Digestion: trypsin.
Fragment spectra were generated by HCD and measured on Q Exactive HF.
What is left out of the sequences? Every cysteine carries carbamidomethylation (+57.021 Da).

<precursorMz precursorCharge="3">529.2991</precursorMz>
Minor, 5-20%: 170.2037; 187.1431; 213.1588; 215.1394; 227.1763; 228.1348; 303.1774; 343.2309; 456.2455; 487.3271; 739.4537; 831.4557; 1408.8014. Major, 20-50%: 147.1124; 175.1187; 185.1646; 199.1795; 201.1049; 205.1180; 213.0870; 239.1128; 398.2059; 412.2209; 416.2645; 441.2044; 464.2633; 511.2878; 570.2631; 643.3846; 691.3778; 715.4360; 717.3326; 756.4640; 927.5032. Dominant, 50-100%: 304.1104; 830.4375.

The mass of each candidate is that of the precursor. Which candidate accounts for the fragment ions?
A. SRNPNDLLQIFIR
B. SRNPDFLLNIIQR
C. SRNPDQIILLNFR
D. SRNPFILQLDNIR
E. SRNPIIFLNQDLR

Final answer: B, SRNPDFLLNIIQR. Tally of matched b and y ions: 1 for A, 7 for B, 2 for C, 1 for D and 1 for E.

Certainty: secure, 99%
Annotation:
* 175.1187 = y(1) +R
* 303.1774 = y(2) +Q
* 416.2645 = y(3) +I
* 643.3846 = y(5) +NI
* 756.4640 = y(6) +L
* 570.2631 = b(5)
* 717.3326 = b(6) +F
* 739.4537 = y(6)-17